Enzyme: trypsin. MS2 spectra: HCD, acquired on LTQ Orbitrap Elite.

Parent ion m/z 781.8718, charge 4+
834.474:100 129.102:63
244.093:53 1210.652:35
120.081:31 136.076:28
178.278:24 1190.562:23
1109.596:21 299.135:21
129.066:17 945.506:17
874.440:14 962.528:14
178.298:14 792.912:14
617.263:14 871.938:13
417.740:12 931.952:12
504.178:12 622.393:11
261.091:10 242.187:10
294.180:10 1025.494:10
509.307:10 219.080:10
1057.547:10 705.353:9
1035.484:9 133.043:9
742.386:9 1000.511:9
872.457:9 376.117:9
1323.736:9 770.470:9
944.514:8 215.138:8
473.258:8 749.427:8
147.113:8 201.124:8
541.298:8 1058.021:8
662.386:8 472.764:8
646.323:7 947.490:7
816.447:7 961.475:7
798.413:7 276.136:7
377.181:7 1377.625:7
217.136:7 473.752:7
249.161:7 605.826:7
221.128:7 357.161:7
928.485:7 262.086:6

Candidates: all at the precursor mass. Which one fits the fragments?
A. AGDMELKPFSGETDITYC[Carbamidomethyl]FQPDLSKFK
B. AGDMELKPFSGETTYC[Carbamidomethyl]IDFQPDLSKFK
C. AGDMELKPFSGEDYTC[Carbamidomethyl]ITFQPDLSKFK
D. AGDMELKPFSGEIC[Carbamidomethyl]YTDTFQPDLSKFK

C

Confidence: 0.99
Peak assignments:
* 147.113 = y1
* 294.180 = y2
* 509.307 = y4
* 622.393 = y5
* 834.474 = y7
* 417.740 = y7++
* 962.528 = y8
* 1109.596 = y9
* 1210.652 = y10
* 605.826 = y10++
* 1323.736 = y11
* 742.386 = y12++
* 792.912 = y13++
* 874.440 = y14++
* 931.952 = y15++
* 1190.562 = y20++
* 129.066 = b2
* 244.093 = b3
* 504.178 = b5
* 617.263 = b6
* 129.102 = y1-H2O
* 944.514 = y8-H2O
* 945.506 = y8-NH3
* 472.764 = y8-H2O++
* 473.258 = y8-NH3++
* 201.124 = internal LS
* 215.138 = internal IT
* 242.187 = internal LK
* 261.091 = internal ME
* 262.086 = internal TC[Carbamidomethyl]
* 276.136 = internal FQ
* 376.117 = internal DME
* 377.181 = internal TFQ
* 541.298 = internal PDLSK
* 120.081 = Imm-F
* 133.043 = Imm-C(cam)
* 136.076 = Imm-Y